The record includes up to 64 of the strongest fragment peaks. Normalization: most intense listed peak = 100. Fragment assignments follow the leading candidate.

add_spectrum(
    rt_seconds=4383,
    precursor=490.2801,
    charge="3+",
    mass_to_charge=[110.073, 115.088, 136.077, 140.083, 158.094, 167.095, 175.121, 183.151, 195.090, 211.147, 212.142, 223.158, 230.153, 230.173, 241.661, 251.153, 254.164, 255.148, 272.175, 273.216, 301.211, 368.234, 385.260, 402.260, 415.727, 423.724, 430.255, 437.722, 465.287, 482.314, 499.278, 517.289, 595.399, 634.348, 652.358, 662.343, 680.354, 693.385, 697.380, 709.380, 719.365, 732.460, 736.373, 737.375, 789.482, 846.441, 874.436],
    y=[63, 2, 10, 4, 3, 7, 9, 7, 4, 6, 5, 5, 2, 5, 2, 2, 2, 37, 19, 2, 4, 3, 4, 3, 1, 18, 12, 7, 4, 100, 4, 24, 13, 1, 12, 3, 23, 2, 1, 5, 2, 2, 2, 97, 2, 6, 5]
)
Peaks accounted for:
482.314: y4
737.375: b5
110.073: imm. H
255.148: y2-NH3
517.289: b3
680.354: b4
272.175: y2
595.399: y5
430.255: b2
652.358: a4
136.077: imm. Y
175.121: y1
167.095: internal GH-CO
437.722: b6++
183.151: internal IP-CO
846.441: a6
211.147: internal IP
709.380: a5
874.436: b6
223.158: internal HI-CO
230.173: whole tag
301.211: b1
385.260: y3
195.090: internal GH
499.278: b3-H2O
465.287: y4-NH3
662.343: b4-H2O
158.094: y1-NH3
368.234: y3-NH3
402.260: a2
273.216: a1
241.661: y4++
789.482: y7
251.153: internal HI
732.460: y6
254.164: y2-H2O
719.365: b5-H2O
Sequence: (+229.16)-AESYGHIPLPR [0.99]
PTMs: a TMT 6/10/11-plex tag on the N-terminus
Chemical formula: C64[13C]4H106N17[15N]O18
Theoretical neutral mass: 1467.8037 Da
Mass error: +10.0 ppm
Explained intensity: 93%
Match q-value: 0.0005
Organism: Desulfitobacterium hafniense
Observed mass: 1467.818 Da
Residues whose order the peaks leave open: none

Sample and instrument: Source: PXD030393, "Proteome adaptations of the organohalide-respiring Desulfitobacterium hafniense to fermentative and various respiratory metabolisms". Sampled organism(s): Desulfitobacterium hafniense DCB-2. The sample: strain: DCB-2; material: cells; extract: OFF-Gel peptide fraction; fraction: 09. The proteins underwent trypsin digestion. How were the spectra acquired? On Orbitrap Fusion Lumos, using HCD.